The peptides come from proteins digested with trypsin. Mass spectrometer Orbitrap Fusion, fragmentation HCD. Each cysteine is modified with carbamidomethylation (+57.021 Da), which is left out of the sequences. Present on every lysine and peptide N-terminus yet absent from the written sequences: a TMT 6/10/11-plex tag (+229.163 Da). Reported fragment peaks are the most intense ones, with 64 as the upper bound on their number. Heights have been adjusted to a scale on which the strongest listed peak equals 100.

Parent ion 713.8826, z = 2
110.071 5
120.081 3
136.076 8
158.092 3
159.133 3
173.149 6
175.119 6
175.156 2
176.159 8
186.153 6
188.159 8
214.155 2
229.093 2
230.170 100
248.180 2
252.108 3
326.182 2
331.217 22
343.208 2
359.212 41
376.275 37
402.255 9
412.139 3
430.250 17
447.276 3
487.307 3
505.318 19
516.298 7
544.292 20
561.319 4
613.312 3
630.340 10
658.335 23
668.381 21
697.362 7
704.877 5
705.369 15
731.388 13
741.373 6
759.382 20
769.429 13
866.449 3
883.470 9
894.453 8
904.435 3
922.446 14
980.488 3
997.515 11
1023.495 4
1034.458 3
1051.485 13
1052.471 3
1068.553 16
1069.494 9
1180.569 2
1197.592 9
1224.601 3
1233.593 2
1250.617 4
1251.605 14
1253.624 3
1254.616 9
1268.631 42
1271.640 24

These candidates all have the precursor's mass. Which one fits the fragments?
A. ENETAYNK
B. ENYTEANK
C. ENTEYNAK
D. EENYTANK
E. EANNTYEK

Answer: E (EANNTYEK). b and y ions matched: 4 for A, 4 for B, 4 for C, 4 for D and 14 for E.

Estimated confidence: 99%
What each peak is:
- 376.275: y1
- 505.318: y2
- 668.381: y3
- 769.429: y4
- 883.470: y5
- 997.515: y6
- 1068.553: y7
- 359.212: b1
- 430.250: b2
- 544.292: b3
- 658.335: b4
- 759.382: b5
- 922.446: b6
- 1051.485: b7
- 487.307: y2-H2O
- 866.449: y5-NH3
- 980.488: y6-NH3
- 741.373: b5-H2O
- 904.435: b6-H2O
- 1034.458: b7-NH3
- 331.217: a1
- 402.255: a2
- 516.298: a3
- 630.340: a4
- 731.388: a5
- 894.453: a6
- 1023.495: a7
- 704.877: prec-H2O++
- 705.369: prec-NH3++
- 229.093: internal NN
- 136.076: Imm-Y
- 230.170: intact tag